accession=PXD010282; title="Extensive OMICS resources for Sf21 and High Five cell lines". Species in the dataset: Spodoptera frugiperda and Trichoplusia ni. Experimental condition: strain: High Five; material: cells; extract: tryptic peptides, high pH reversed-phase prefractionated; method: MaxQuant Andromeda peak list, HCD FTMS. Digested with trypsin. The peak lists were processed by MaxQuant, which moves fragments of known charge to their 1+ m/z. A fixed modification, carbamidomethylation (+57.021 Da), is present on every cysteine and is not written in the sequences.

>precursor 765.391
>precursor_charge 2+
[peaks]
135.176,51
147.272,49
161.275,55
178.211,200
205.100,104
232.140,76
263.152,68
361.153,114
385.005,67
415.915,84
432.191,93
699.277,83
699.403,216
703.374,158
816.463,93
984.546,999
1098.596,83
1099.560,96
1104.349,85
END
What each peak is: 703.37 is y8 | 816.46 is y9 | 984.55 is y11 | 1098.60 is y12 | 361.15 is b3 | 432.19 is b4 | 205.10 is a2
Candidate: TMQANPALAATNGAAK
Confidence: 90%
Modified residues: none
Matched intensity: 59%
Bonds covered: 5 of 15
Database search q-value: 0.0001